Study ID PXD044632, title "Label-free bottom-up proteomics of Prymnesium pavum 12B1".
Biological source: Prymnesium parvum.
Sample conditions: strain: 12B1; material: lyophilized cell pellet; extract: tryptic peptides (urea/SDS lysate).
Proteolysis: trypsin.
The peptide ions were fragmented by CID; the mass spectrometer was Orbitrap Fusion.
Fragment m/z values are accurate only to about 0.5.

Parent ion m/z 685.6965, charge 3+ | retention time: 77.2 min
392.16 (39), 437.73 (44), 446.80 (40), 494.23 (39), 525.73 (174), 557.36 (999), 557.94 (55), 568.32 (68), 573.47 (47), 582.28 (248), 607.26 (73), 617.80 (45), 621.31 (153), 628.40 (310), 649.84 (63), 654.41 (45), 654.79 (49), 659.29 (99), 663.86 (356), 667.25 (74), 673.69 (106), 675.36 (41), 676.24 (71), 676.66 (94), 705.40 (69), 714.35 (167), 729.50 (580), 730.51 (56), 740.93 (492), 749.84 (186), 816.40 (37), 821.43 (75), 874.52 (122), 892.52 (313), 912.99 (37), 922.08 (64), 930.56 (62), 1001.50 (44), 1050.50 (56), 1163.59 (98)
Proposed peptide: IVDEHQVTQIYTAPTAIR
ID confidence: fairly high
Other candidates: nothing close
Chemical formula: C91H147N25O29 | Share of listed intensity explained: 77% | Taxon: Prymnesium parvum | Residues the ladder does not order: I1-V2, D3-V7, T8-Q9, P14-R18
Peak identities: 557.36 is y5 | 729.50 is y7 | 740.93 is b13-H2O^2+ | 663.86 is b11^2+ | 892.52 is y8 | 628.40 is y6 | 582.28 is b10^2+ | 749.84 is b13^2+ | 525.73 is b9^2+ | 714.35 is b12^2+ | 874.52 is y8-H2O | 1163.59 is b10 | 821.43 is b7 | 922.08 is y16^2+ | 730.51 is y7 iso1 | 1050.50 is b9 | 573.47 is b10-H2O^2+ | 617.80 is y11^2+ | 446.80 is y8^2+ | 912.99 is y16-H2O^2+